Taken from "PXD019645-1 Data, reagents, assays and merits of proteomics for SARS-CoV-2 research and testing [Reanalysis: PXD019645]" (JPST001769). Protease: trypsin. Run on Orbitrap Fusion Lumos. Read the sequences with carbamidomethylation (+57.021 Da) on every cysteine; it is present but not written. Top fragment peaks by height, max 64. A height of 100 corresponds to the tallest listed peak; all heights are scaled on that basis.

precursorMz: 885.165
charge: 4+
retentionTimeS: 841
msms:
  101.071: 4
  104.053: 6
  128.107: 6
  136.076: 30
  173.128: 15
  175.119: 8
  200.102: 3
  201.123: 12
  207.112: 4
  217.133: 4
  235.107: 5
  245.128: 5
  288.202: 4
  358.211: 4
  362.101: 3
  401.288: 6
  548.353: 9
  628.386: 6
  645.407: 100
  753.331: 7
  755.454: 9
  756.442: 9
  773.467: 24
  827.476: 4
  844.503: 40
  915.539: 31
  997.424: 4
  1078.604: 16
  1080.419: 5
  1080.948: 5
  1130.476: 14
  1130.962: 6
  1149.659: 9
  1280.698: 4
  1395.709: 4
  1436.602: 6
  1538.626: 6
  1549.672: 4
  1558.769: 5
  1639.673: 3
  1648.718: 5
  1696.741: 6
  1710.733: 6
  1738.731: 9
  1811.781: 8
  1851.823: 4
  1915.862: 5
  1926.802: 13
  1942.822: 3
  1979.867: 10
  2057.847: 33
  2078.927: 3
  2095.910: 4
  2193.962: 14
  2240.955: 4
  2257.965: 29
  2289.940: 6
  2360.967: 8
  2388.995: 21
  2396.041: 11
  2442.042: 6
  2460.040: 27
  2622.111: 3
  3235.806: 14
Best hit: VTM(+15.99)DDFLTAHHEMGHIQYDMAYAAQPFLLR [0.50] or VTMDDFLTAHHEM(+15.99)GHIQYDMAYAAQPFLLR [0.50]
These differ only in where the modification sits.
Neutral mass: 3536.631 Da
Explained peaks for the first candidate:
y_5	645.407
y_7	844.503
y_8	915.539
imm. Y	136.076
b_19	2257.965
b_21	2460.040
y_6	773.467
b_20	2388.995
y_9	1078.604
a_2	173.128
b_19-64	2193.962
b_2	201.123
b_21-64	2396.041
b_17	1979.867
y_6-17	756.442
y_4	548.353
b_15	1738.731
y_1	175.119
b_19^3	753.331
a_15	1710.733
b_21-18	2442.042
y_3	401.288
y_5-17	628.386
imm. M	104.053
internal PF	245.128
internal AY	235.107
b_17-64	1915.862
y_13	1558.769
b_16	1851.823
internal PFL	358.211
b_26^3	997.424
imm. Q	101.071
y_7-17	827.476
internal AY-28	207.112
b_19-17	2240.955
y_12	1395.709
internal PF-28	217.133
y_2	288.202
b_18-64	2078.927
internal AQ	200.102